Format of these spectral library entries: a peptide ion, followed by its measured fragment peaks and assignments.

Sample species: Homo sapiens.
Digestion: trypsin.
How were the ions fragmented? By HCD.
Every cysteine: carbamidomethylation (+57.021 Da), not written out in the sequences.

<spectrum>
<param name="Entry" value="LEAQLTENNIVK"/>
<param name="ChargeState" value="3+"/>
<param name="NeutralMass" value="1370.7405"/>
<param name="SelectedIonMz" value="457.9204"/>
<mz>101.0710 102.0551 110.0712 120.0805 127.0863 129.1020 130.0860 136.0753 143.1178 147.1124 158.0994 169.1329 171.1124 173.1281 183.0760 185.1643 187.1433 197.1278 199.1799 200.1025 200.1389 201.1228 203.1015 203.1203 215.1384 228.1347 229.0921 229.1177 231.1162 234.1446 243.1330 244.1645 246.1807 251.1018 252.1082 260.1956 262.1394 296.1952 311.1339 314.1688 329.1435 331.1965 340.1241 342.1761 342.2242 358.1351 414.2332 425.2089 442.2288 471.2130 473.3128 487.3245 525.2620 555.3177 587.3491 629.2687 683.4432 687.4020 698.3809 716.3912 742.3576 813.3961 817.4365 912.5217</mz>
<rel>185 244 99 173 117 525 454 260 181 819 108 145 135 244 176 116 145 339 123 325 105 1000 116 343 699 111 192 189 96 109 761 571 335 293 117 133 111 131 138 202 180 572 124 143 295 170 132 123 422 96 99 121 119 119 391 264 199 406 125 548 161 96 282 143</rel>
<label>"imm Q" "imm E" "" "" "" "y_1-H2O" "y_1-NH3" "" "" "y_1" "" "" "" "" "" "" "" "" "" "" "" "" "" "" "a_2" "" "" "" "" "" "b_2" "" "y_2" "" "" "" "" "" "internal EAQ-H2O" "b_3" "internal EAQ" "" "internal ENN-H2O" "internal NNI" "" "internal ENN" "a_4" "" "b_4" "" "" "" "" "b_5" "y_5" "" "" "" "y_6-H2O" "y_6" "" "" "y_7" ""</label>
</spectrum>
Confidence: 99%